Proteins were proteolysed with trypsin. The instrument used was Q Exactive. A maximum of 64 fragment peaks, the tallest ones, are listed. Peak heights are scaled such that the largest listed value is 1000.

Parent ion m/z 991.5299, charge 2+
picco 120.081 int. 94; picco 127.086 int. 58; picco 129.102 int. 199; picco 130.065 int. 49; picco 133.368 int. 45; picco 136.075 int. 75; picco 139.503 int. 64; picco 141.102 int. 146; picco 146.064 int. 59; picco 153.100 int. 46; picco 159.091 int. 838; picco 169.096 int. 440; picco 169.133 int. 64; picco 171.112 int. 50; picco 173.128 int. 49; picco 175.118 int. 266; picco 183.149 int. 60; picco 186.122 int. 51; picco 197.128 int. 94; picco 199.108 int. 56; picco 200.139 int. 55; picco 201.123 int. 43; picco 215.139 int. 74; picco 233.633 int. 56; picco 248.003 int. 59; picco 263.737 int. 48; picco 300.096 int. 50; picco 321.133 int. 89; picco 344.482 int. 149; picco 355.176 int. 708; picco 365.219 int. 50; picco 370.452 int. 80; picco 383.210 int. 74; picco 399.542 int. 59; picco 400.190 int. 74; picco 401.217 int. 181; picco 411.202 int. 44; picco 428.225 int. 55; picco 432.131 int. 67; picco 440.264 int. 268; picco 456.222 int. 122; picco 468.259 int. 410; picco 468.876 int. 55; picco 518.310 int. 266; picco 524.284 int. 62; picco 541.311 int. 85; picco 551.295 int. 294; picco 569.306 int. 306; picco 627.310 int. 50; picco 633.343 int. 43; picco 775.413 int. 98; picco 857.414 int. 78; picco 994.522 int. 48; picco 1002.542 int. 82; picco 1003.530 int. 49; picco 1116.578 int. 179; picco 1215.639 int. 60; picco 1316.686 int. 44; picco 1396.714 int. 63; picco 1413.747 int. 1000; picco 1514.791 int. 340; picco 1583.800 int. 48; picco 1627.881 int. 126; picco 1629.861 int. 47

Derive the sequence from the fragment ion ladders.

The neutral mass calculated from the precursor m/z 991.5299 and charge 2+ is 1981.045 Da.

The y series goes from the C-terminus, and its starting value is water plus a proton (19.018):
y1 175.118: +156.100 = R
y? 518.310: +343.192 = a gap, not read here
y? 633.343: +115.033 = D
y? 775.413: +142.070 = a gap consistent with A + A
y? 1002.542: +227.129 = a mass that would fit A + R, or L/I + N, or Q + V
y? 1116.578: +114.036 = N
y? 1215.639: +99.061 = V
y? 1316.686: +101.047 = T
y? 1413.747: +97.061 = P
y? 1514.791: +101.044 = T
y? 1627.881: +113.090 = L/I
From: last y ion; to: whole peptide (MH+); difference: 354.17 = a gap, not read here

b-ion series, N-terminus onward, starting at 1.007 (a proton):
b2 169.096: +168.089 = a mass that would fit A + P
b3 355.176: +186.080 = W
b4 468.259: +113.083 = L/I
b5 569.306: +101.047 = T

The steps fix <gap 168.089>WLTPTVN<gap 227.129><gap 142.070>D<gap 343.192>R, where a mass stands for residues that they leave open. I and L are not distinguished.

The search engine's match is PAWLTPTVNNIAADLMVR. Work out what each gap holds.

168.089: PA, 168.090 by calculation
227.129: NI, 227.127 by calculation
142.070: AA, 142.074 by calculation
343.192: LMV, 343.193 by calculation
Its calculated mass is 1981.046 Da, and the precursor gives 1981.045.

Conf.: confident
Peaks accounted for:
* 1413.75 = y13
* 159.09 = Imm-W
* 355.18 = b3
* 169.10 = b2
* 468.26 = b4
* 1514.79 = y14
* 569.31 = b5
* 551.30 = b5-H2O
* 440.26 = a4
* 518.31 = y4
* 175.12 = y1
* 401.22 = internal WLT
* 1116.58 = y10
* 141.10 = a2
* 1627.88 = y15
* 775.41 = y7
* 197.13 = internal LT-H2O
* 541.31 = a5
* 1002.54 = y9
* 215.14 = internal LT
* 1396.71 = y13-NH3
* 1215.64 = y11
* 199.11 = internal TP
* 171.11 = internal TP-CO
* 173.13 = internal TV-CO
* 1316.69 = y12
* 633.34 = y5
* 201.12 = internal TV